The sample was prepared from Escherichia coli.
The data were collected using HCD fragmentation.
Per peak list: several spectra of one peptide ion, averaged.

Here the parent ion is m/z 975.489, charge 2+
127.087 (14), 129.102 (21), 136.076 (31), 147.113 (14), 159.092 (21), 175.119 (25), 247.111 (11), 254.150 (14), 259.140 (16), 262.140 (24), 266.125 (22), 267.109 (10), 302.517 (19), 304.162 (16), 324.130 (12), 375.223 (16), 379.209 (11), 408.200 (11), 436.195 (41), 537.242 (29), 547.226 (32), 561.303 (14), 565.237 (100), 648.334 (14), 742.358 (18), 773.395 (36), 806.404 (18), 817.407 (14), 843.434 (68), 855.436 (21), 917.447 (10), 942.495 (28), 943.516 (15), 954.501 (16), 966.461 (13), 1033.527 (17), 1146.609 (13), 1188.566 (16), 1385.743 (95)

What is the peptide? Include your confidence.
GPSGHEPAALNLSASWLDK, very strong, 99%

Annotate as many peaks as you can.
147.113 = y1, 262.140 = y2, 375.223 = y3, 561.303 = y4, 648.334 = y5, 806.404 = y7, 1033.527 = y9, 1146.609 = y10, 1385.743 = y13, 436.195 = b5, 565.237 = b6, 917.447 = b10, 129.102 = y1-H2O, 547.226 = b6-H2O, 127.087 = a2, 408.200 = a5, 537.242 = a6, 267.109 = internal-HE, 324.130 = internal-GHE, 159.092 = W immonium

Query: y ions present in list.
y1, y2, y3, y4, y5, y7, y9, y10 and y13.

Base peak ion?
The peak at m/z 565.237 is assigned to b6, which represents the first 6 residues (GPSGHE), charge 1+.

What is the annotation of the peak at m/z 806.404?
The m/z 806.404 peak is y7, meaning the last 7 residues (SASWLDK), charge 1+.

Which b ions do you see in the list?
b5, b6 and b10.